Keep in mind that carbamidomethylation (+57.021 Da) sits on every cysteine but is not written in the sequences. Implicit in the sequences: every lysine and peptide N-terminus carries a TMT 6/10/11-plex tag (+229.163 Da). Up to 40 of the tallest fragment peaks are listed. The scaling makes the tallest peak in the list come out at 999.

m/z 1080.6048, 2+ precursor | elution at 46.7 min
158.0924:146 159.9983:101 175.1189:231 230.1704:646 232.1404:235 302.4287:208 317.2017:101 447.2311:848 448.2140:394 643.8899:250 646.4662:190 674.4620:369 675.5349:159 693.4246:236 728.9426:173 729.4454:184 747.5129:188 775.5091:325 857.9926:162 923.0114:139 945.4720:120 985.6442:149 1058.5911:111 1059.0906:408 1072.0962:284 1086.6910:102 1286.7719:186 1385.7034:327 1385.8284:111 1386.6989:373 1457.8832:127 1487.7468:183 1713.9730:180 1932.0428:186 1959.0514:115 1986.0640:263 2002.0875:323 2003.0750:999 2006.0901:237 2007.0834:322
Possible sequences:
1) SKTPLTEAVAAADSQGR: 0.99
Theoretical neutral mass: 2159.1952 Da; Error: -0.1 ppm; Intensity explained: 57%; Cleavages seen: 12 of 16; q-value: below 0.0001; Order taken from the database: P4-L5, A11-D13, S14-Q15
Fragment ions:
175.1189  y1
232.1404  y2
447.2311  y4
945.4720  y10
1385.7034  y14
317.2017  b1
674.4620  b2
775.5091  b3
985.6442  b5
1086.6910  b6
1286.7719  b8
643.8899  b8(2+)
1385.8284  b9
693.4246  b9(2+)
728.9426  b10(2+)
1713.9730  b13
158.0924  y1-NH3
646.4662  a2
747.5129  a3
1072.0962  parent-NH3(2+)
230.1704  whole tag
729.4454  b10(2+) M+1
1386.6989  y14 M+1

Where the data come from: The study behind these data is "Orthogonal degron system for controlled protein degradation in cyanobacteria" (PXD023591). Sample origin: Synechococcus elongatus PCC 7942 = FACHB-805. Proteins were cut into peptides with trypsin.